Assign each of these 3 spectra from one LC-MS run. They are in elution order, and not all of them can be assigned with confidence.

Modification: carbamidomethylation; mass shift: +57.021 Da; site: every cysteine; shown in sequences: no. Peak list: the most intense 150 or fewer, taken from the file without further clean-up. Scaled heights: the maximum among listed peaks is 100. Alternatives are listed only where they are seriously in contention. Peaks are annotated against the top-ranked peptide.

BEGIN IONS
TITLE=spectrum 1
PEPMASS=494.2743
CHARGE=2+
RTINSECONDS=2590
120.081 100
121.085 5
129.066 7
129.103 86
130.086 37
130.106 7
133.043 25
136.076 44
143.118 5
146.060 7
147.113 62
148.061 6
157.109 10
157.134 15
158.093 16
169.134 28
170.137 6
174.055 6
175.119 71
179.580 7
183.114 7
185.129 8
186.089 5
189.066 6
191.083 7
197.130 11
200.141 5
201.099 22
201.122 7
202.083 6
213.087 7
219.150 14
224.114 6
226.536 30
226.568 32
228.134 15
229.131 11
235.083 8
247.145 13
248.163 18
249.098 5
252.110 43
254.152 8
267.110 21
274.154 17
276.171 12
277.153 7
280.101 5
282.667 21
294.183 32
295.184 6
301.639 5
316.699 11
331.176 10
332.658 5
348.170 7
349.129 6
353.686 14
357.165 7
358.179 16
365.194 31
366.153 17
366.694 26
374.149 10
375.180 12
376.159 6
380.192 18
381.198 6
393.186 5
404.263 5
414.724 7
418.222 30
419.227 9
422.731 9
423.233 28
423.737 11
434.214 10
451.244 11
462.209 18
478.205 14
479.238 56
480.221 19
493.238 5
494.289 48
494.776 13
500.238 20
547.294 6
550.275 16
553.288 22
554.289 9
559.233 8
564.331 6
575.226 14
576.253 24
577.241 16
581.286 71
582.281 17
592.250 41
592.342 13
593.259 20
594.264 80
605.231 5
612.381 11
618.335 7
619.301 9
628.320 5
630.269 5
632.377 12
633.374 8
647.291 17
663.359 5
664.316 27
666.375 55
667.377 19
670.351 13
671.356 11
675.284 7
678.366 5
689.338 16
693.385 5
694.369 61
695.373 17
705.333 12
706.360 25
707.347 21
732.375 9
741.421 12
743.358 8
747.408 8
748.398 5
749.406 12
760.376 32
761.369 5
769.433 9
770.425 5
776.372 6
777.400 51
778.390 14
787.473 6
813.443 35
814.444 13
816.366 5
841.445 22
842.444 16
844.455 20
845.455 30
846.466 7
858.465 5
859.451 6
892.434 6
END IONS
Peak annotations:
| m/z | ion |
|---|---|
| 147.113 | y(1) +K |
| 294.183 | y(2) +F |
| 418.222 | b(3) +RFN |
| 581.286 | b(4) +Y |
| 694.369 | b(5) +I |
| 841.445 | b(6) +F |
| 129.103 | y(1)-H2O |
| 130.086 | y(1)-NH3 |
| 276.171 | y(2)-H2O |
| 277.153 | y(2)-NH3 |
| 553.288 | a(4) |
| 666.375 | a(5) |
| 813.443 | a(6) |
| 120.081 | imm F |
| 136.076 | imm Y |
| 121.085 | imm F 13C |
| 130.106 | y(1)-H2O 13C |
| 295.184 | y(2) 13C |
| 419.227 | b(3) 13C |
| 554.289 | a(4) 13C |
| 667.377 | a(5) 13C |
| 695.373 | b(5) 13C |
| 814.444 | a(6) 13C |
| 842.444 | b(6) 13C |
Rank 1: RFNYIFK
Chance of being right: 0.35
Alternative assignments: none of these, probability 0.65
Neutral mass: 986.534 Da

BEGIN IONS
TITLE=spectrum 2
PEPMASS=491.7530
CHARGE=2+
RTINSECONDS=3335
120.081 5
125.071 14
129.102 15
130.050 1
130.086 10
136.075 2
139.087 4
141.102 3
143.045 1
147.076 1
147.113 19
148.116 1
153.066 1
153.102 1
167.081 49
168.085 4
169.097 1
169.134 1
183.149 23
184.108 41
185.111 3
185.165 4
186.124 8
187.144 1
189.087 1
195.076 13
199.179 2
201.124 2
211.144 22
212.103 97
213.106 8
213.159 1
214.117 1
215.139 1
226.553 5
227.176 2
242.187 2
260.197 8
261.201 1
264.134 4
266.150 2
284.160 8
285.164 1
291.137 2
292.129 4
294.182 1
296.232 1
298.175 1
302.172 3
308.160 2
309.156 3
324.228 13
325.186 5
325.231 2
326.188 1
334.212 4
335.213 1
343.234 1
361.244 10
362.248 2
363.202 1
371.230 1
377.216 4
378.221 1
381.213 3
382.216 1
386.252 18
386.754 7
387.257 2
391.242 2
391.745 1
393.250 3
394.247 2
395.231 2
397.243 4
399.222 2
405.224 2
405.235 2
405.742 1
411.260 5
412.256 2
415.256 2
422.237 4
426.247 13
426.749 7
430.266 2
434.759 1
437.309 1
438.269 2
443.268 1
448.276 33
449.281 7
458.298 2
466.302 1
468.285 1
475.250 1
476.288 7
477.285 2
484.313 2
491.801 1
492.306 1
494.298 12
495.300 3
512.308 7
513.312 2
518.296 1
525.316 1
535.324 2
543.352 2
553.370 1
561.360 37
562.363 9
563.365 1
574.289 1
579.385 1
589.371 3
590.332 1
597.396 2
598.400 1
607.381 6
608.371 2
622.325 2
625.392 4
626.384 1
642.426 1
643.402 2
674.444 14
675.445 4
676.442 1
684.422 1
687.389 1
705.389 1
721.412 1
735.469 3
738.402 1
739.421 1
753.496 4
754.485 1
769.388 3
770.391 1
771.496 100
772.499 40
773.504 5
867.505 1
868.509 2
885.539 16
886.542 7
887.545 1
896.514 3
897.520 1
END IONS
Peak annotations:
| m/z | ion |
|---|---|
| 147.113 | y(1) +K |
| 475.250 | y(4) +DNV |
| 622.325 | y(5) +F |
| 769.388 | y(6) +F |
| 214.117 | b(2) +NV |
| 129.102 | y(1)-H2O |
| 130.086 | y(1)-NH3 |
| 186.124 | a(2) |
| 120.081 | imm F |
| 148.116 | y(1) 13C |
| 770.391 | y(6) 13C |
Rank 1: NVFFDNVK
Chance of being right: 0.40
Alternative assignments: none of these, probability 0.60
Neutral mass: 981.491 Da

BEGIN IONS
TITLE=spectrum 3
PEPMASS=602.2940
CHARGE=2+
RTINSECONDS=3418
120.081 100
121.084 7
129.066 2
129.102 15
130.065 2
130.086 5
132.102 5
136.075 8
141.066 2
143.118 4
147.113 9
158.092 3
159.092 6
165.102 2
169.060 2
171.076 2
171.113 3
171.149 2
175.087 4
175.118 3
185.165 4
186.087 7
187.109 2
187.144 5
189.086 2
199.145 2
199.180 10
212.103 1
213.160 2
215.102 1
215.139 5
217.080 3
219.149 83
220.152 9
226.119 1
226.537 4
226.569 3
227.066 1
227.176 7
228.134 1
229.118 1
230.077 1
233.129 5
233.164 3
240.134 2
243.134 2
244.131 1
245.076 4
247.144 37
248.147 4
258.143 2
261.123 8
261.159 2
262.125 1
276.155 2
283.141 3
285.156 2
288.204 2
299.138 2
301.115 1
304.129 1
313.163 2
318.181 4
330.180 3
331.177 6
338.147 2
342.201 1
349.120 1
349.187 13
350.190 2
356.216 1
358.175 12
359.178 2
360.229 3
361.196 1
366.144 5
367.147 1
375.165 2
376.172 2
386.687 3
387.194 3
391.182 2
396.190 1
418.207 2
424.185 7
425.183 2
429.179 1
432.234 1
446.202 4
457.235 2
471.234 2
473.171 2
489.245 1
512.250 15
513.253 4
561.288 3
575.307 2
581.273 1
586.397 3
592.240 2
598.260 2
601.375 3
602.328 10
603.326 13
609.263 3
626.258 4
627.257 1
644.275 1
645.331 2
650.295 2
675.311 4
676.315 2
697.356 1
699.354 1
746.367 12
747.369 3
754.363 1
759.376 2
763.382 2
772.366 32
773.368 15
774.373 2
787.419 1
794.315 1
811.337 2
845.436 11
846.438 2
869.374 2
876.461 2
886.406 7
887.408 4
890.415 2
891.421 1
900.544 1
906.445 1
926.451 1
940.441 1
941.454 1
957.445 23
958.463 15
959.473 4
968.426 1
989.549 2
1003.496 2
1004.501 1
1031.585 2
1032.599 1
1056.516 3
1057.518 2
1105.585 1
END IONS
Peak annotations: no ion series assigned
Rank 1: none found
Neutral mass: 1202.573 Da

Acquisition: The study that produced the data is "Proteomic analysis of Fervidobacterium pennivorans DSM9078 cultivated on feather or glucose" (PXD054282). Sample from Fervidobacterium pennivorans DSM 9078. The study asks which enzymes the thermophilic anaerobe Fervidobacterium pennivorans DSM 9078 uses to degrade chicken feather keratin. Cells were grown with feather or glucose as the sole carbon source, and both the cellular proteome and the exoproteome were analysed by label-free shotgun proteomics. The sample: strain: DSM 9078; genome: CP003260. Enzymatic digestion was performed using trypsin. The mass spectrometer used for acquisition was Orbitrap Exploris 480.